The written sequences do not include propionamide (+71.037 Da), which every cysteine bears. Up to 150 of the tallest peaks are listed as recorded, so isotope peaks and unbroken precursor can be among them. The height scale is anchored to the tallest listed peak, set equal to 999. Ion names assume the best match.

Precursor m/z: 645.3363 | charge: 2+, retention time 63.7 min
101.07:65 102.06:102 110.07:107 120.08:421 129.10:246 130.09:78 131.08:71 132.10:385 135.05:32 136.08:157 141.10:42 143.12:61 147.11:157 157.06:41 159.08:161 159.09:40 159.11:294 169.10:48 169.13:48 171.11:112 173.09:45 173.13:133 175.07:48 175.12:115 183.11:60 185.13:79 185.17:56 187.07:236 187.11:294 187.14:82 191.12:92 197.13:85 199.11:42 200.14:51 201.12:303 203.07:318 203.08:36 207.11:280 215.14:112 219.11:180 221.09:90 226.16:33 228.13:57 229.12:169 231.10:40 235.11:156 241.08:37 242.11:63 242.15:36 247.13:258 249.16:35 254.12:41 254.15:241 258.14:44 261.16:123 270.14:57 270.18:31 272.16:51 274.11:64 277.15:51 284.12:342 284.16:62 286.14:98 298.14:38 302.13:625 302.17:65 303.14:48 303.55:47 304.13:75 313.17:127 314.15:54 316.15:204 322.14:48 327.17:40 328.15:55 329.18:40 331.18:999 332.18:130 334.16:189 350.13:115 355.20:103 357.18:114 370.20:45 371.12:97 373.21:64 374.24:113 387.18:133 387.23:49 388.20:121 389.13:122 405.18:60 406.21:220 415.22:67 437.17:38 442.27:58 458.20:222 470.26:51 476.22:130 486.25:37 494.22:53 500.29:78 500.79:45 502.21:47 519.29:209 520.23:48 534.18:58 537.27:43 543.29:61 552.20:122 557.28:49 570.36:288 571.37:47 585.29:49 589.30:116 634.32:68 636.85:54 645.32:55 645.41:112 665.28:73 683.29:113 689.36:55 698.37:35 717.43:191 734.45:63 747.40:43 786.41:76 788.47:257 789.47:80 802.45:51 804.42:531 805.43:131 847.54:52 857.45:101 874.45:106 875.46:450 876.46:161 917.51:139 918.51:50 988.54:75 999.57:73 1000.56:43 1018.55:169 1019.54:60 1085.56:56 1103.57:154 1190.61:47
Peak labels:
ion	m/z
y2-H2O	331.18
b3	302.13
y7	804.42
y8	875.46
b3-H2O	284.12
a2	159.11
b2	187.11
y1-H2O	129.10
y3	406.21
y4	519.29
int(SDL)	316.15
y8 13C	876.46
y1	147.11
y10	1103.57
int(SDLA)	387.18
y7 13C	805.43
y2-H2O 13C	332.18
y3-H2O	388.20
int(DLAG)	357.18
y8-H2O	857.45
int(GLD)	286.14
y1-NH3	130.09
y7-H2O	786.41
y9	988.54
y5	634.32
b4	415.22
b6	543.29
y10-H2O	1085.56
b2-H2O	169.10
b3 13C	303.14
y11	1190.61
y6	747.40
W immonium	159.09
int(SDL-H2O)	298.14
b5	486.25
int(LAG)	242.15
Likeliest peptide: VSDLAGLDIGW(+15.99)K
ID confidence: 75%
Other contenders: something else, probability 25%

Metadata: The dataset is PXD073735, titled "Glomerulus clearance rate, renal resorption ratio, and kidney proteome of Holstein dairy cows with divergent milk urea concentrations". Source species: Bos taurus. Experimental condition: strain: German Holstein; material: kidney cortex and medulla; medium: total mixed ration, 15% crude protein. Protein cleavage by trypsin. Instrument: Q Exactive HF.